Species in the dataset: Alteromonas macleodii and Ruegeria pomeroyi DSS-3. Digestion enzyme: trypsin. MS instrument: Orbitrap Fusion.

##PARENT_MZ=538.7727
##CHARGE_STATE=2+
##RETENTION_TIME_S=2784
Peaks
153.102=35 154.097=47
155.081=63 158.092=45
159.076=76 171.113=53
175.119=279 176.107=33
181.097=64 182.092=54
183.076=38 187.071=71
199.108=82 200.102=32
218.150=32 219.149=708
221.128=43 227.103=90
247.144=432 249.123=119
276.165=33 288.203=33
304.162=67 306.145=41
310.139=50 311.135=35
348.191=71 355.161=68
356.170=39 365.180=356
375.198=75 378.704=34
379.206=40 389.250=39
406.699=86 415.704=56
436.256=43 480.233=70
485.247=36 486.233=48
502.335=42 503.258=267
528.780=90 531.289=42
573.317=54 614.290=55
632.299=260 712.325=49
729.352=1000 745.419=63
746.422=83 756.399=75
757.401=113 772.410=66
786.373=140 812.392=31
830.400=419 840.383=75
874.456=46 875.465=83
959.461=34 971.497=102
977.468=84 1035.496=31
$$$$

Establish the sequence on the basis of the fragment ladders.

The neutral mass is 1075.531 Da for the 2+ precursor at m/z 538.7727.

Beginning at water plus a proton (19.018), read the y ions from the C-terminus:
y1 175.119: +156.101 = R
y2 304.162: +129.043 = E
y3 375.198: +71.036 = A
y4 503.258: +128.060 = Q
y5 632.299: +129.041 = E
y6 729.352: +97.053 = P
y7 830.400: +101.048 = T
y8 977.468: +147.068 = F
Remainder from the last y ion to MH+: 99.07 = V

b series from the N-terminal end, starting value H+ (1.007):
b2 247.144: +246.137 = a gap that could be F + V
b3 348.191: +101.047 = T

The matching sequence is VFTPEQAER, which has a calculated mass of 1075.530 Da.

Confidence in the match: 0.99
Ions assigned: y1 (175.119) | y2 (304.162) | y3 (375.198) | y4 (503.258) | y5 (632.299) | y6 (729.352) | y6 2+ (365.180) | y7 (830.400) | y7 2+ (415.704) | y8 (977.468) | b2 (247.144) | b3 (348.191) | y1-NH3 (158.092) | y4-H2O (485.247) | y4-NH3 (486.233) | y5-H2O (614.290) | y6-NH3 (712.325) | y7-H2O (812.392) | y7-H2O 2+ (406.699) | y8-H2O (959.461) | y8-H2O 2+ (480.233) | a2 (219.149) | internal TP-CO (171.113) | internal TP-H2O (181.097) | internal TP (199.108) | internal QA (200.102) | internal FT-CO (221.128) | internal PE (227.103) | internal FT (249.123) | internal PEQ (355.161)